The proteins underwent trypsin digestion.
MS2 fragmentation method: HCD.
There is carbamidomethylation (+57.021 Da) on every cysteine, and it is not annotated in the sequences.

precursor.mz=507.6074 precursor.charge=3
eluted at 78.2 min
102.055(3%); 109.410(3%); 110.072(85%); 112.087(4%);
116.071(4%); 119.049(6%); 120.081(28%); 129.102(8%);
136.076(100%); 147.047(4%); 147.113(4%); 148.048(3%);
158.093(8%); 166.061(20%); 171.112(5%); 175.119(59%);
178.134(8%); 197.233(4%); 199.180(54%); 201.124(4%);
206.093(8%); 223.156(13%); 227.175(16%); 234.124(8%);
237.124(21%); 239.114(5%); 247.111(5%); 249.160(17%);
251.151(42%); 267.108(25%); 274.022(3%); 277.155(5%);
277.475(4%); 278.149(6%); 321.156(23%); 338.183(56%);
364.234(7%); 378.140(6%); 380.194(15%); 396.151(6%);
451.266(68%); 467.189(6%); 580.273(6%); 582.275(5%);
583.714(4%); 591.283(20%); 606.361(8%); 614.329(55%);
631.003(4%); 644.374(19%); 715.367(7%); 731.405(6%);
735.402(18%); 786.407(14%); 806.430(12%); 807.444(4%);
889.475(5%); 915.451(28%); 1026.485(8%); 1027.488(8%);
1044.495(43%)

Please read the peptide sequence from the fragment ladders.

With a charge of 3+, the precursor at m/z 507.6074 amounts to 1519.800 Da as a neutral molecule.

Here is the y series, read from the C-terminus and starting from water plus a proton (19.018):
y1 175.119: +156.101 = R
y2 338.183: +163.064 = Y
y3 451.266: +113.083 = L/I
y4 614.329: +163.063 = Y
y5 715.367: +101.038 = T
y6 786.407: +71.040 = A
y7 915.451: +129.044 = E
y8 1044.495: +129.044 = E
How far from the last y ion to MH+? 476.31 = an open gap

b series, read from the N-terminus, starting from a proton (1.007):
b2 227.175: +226.168 = possibly L/I + L/I
b ion 606.361: +379.186 = an open gap
b ion 735.402: +129.041 = E
b ion 806.430: +71.028 = A

Across the two ladders, b 227.175 to the complement of y 1044.495: 250.14 = a gap that could be H + L/I

That gives {226.168}{250.14}EEATYLYR; these steps do not settle the rest. Leu and Ile weigh the same, so both are written L.

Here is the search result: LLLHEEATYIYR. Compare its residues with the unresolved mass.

226.168 = LL (calculated 226.168)
250.14 = LH (calculated 250.143)
Total: 1519.803 Da calculated, 1519.800 Da from the precursor.

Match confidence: confident
Assigned peaks:
m/z 102.055: immonium E
m/z 110.072: immonium H
m/z 112.087: immonium R-NH3
m/z 136.076: immonium Y
m/z 158.093: y1-NH3
m/z 175.119: y1
m/z 199.180: a2
m/z 223.156: int(LH-CO)
m/z 227.175: b2
m/z 239.114: int(HE-CO)
m/z 249.160: int(YI-CO)
m/z 251.151: int(LH)
m/z 267.108: int(HE)
m/z 277.155: int(YI)
m/z 321.156: y2-NH3
m/z 338.183: y2
m/z 364.234: int(LLH)
m/z 378.140: int(HEE-H2O)
m/z 380.194: int(LHE)
m/z 396.151: int(HEE)
m/z 451.266: y3
m/z 467.189: int(HEEA)
m/z 582.275: y9-H2O^2+
m/z 591.283: y9^2+
m/z 606.361: b5
m/z 614.329: y4
m/z 715.367: y5
m/z 735.402: b6
m/z 786.407: y6
m/z 806.430: b7
m/z 889.475: b8-H2O
m/z 915.451: y7
m/z 1026.485: y8-H2O
m/z 1027.488: y8-H2O isotope
m/z 1044.495: y8